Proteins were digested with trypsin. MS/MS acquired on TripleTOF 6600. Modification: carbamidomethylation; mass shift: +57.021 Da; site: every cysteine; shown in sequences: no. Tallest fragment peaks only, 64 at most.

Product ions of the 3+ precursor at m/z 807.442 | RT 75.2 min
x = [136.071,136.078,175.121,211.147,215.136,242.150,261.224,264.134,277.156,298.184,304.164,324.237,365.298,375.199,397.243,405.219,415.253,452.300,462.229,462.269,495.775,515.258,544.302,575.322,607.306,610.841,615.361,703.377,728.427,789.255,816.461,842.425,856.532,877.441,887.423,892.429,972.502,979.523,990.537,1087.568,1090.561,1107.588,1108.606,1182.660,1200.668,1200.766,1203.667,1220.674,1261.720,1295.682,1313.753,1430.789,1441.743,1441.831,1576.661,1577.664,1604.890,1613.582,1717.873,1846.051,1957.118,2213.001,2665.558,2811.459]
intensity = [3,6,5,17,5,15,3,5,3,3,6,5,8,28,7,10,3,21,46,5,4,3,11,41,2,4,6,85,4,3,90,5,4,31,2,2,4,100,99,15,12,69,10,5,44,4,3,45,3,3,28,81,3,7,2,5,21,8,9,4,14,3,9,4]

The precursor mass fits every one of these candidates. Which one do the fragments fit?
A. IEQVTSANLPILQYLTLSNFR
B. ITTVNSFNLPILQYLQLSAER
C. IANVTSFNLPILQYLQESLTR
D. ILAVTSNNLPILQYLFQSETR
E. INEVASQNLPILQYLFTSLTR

Choose B, ITTVNSFNLPILQYLQLSAER. How many b and y ions match? 1 for A, 21 for B, 1 for C, 1 for D and 1 for E.

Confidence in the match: 0.99
Assignments:
* 175.12 = y1
* 304.16 = y2
* 375.20 = y3
* 462.23 = y4
* 575.32 = y5
* 703.38 = y6
* 816.46 = y7
* 979.52 = y8
* 1107.59 = y9
* 1220.67 = y10
* 610.84 = y10++
* 1430.79 = y12
* 215.14 = b2
* 415.25 = b4
* 877.44 = b8
* 990.54 = b9
* 1087.57 = b10
* 1200.67 = b11
* 1313.75 = b12
* 1441.83 = b13
* 1604.89 = b14
* 1846.05 = b16
* 1090.56 = y9-NH3
* 1203.67 = y10-NH3
* 397.24 = b4-H2O
* 972.50 = b9-H2O
* 1182.66 = b11-H2O
* 211.15 = int. LP
* 242.15 = int. LQ
* 277.16 = int. YL
* 136.08 = imm Y